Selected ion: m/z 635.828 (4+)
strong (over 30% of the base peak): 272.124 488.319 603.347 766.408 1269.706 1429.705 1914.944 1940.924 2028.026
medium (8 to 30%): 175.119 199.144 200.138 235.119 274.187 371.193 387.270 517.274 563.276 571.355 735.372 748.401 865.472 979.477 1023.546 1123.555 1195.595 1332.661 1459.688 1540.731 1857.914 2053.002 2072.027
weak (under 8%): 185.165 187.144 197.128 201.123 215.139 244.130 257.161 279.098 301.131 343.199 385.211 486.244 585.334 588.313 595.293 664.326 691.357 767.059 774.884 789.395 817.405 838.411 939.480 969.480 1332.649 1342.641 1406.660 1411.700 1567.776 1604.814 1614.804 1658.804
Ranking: unidentified
Precursor neutral mass: 2539.283 Da

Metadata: The sample derives from Enterobacter cloacae. Conditions of this sample: strain: ATCC 23355; material: cell lysate; extract: streptavidin enrichment of click-labelled proteins. Cleaved with trypsin. The mass spectrometer was Q Exactive Plus. These are deconvoluted peaks, so an ion of higher charge, the precursor included, can appear at its 1+ m/z.